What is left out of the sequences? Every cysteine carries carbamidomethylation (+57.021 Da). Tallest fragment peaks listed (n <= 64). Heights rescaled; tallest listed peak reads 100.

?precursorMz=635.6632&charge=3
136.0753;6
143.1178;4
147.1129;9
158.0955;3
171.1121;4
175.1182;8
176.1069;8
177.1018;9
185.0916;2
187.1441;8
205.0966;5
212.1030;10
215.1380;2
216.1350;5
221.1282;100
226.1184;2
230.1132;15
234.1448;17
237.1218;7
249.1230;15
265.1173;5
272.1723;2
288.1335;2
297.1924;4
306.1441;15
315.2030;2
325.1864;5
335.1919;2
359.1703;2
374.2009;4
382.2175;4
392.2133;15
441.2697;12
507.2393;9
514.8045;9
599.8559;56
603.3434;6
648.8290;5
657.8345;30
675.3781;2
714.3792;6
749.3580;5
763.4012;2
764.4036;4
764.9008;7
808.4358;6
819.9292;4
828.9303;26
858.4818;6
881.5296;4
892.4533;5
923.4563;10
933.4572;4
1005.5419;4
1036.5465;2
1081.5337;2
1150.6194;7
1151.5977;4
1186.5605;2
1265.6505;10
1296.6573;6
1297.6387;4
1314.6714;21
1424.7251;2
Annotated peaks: y1 +K = 147.11, y2 +S = 234.14, y3 +T = 335.19, y4 +G = 392.21, y5 +D = 507.24, y9 = 933.46, y12 +PQR = 1314.67, y12(2+) = 657.83, y13(2+) +I = 714.38, y14(2+) +T = 764.90, y16(2+) +GA = 828.93, b2 +TF = 249.12, b3 +G = 306.14, y2-H2O = 216.14, y4-H2O = 374.20, y12-H2O = 1296.66, y12-NH3 = 1297.64, y12-H2O(2+) = 648.83, y16-H2O(2+) = 819.93, b3-H2O = 288.13, b4-H2O = 359.17, a2 = 221.13, int. FG-CO = 177.10, int. TI-CO = 187.14, int. FG = 205.10, int. GAT-H2O = 212.10, int. TI = 215.14, int. PQ = 226.12, int. GAT = 230.11, int. PQR = 382.22
Likeliest peptide: TFGATIPQRPTLDDGTSK
Confidence: 99%
Modified residues: none
Molecular formula: C82H133N23O29
Mass error: +2.0 ppm
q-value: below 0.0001
Protein's organism: Dreissena polymorpha
Precursor neutral mass: 1903.968 Da

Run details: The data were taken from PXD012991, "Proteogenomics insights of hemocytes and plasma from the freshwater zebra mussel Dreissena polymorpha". Biological source: Dreissena polymorpha. The protease used was trypsin. MS/MS acquired on Q Exactive.